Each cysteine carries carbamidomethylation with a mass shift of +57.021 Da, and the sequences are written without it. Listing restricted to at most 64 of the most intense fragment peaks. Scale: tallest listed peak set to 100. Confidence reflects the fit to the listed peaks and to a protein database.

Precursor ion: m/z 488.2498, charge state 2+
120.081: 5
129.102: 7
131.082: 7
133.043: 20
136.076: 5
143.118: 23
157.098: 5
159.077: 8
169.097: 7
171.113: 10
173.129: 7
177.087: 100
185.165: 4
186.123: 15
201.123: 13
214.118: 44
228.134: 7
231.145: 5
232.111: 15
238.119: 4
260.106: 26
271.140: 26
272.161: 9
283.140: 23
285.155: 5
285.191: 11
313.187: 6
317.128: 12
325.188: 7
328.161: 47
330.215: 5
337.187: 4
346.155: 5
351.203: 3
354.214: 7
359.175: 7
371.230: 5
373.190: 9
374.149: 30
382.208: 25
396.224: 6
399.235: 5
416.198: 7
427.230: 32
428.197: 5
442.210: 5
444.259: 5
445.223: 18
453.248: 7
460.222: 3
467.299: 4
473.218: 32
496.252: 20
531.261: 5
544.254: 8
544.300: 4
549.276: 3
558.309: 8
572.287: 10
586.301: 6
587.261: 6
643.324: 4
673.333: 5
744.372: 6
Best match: (carb)-AVGGVCVLSA
Estimated confidence: 0.90
Formula: C40H70N12O14S
Precursor mass error: -0.5 ppm
Explained intensity: 50%
Bonds covered: 6 of 9
Protein match: Large ribosomal subunit protein uL15 (LOC113508582, A0A7E5X521)
Protein positions: 139-148
Measured neutral mass: 974.485 Da
Order not fixed by the main ion series: A1-V2, V7-L8, S9-A10
Explained peaks: 177.087 (y2), 214.118 (b2), 271.140 (b3), 328.161 (b4), 427.230 (b5), 587.261 (b6), 159.077 (y2-18), 272.161 (y3-18), 371.230 (y4-18), 531.261 (y5-18), 744.372 (y8-18), 186.123 (a2), 399.235 (a5), 313.187 (internal VGGV), 317.128 (internal GVC), 359.175 (internal VCV), 373.190 (internal CVL), 374.149 (internal GGVC), 416.198 (internal GVCV), 460.222 (internal CVLS), 133.043 (imm C(cam))

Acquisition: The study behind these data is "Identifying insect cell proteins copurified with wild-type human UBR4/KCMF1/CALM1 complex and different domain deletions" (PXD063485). This one is from Trichoplusia ni. Experimental condition: strain: High Five cells; material: purified recombinant human UBR4/KCMF1/CALM1 complex with copurified insect proteins; extract: HisTrap affinity and size-exclusion purification. The protease used was trypsin. Mass spectrometer: Orbitrap Exploris 480. Fragmentation method: HCD.